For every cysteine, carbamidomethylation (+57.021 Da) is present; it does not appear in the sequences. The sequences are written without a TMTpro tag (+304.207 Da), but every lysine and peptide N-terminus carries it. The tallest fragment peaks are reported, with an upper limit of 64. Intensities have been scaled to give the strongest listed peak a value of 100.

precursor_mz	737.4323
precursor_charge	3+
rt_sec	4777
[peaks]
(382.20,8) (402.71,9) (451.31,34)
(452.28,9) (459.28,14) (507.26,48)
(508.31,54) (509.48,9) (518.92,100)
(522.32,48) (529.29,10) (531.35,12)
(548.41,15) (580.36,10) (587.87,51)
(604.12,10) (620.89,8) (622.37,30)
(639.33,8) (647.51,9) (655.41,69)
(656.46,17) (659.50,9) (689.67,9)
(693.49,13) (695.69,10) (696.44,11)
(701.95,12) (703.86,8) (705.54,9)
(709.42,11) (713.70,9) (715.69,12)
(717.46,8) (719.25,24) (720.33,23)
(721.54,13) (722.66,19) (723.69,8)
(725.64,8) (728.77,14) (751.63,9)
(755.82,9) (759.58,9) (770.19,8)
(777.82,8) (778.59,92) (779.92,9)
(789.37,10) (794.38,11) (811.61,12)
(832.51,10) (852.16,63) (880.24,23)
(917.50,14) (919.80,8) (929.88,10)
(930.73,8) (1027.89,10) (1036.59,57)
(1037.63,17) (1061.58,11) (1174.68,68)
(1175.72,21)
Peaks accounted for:
y_1 451.31
y_1+i 452.28
y_2 508.31
y_2+i 509.48
y_7(2+) 518.92
b_8-H2O(2+) 522.32
b_8(2+) 531.35
b_9(2+) 587.87
y_9(2+) 604.12
y_10(2+) 647.51
y_3 655.41
y_3+i 656.46
y_11(2+) 703.86
b_13(2+) 778.59
y_5 811.61
b_14(2+) 852.16
b_6 917.50
y_7 1036.59
y_7+i 1037.63
b_8 1061.58
b_9 1174.68
b_9+i 1175.72
Peptide call: LSNNALSGLPQGVFGK
Est. probability: 99%
Not ruled out: nothing close
Modifications: only the fixed ones; Elemental formula: C87[13C]14H166N22[15N]4O28; Monoisotopic mass: 2209.2716 Da; Precursor error: +1.6 ppm; Intensity explained: 60%; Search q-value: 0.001; Protein's organism: Homo sapiens; Measured neutral mass: 2209.275 Da; Residues the ladder does not order: L1-A5, P10-Q11, G12-V13

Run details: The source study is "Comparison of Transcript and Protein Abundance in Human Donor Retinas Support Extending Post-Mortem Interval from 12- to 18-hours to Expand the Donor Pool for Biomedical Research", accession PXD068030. Organism(s): Homo sapiens. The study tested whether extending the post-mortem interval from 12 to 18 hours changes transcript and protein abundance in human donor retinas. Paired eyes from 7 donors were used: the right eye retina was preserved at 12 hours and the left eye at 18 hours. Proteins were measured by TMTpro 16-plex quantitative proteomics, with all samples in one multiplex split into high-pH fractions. Conditions of this sample: material: retina (macular punch inferior to fovea); mixed in multiplex: post-mortem interval 12 h and 18 h, 7 donors; fraction: high pH fraction 34% acetonitrile. Protease: trypsin. Tandem mass spectra were obtained on Orbitrap Eclipse by means of CID fragmentation. Fragments were measured at unit resolution, so match them within 0.5 m/z.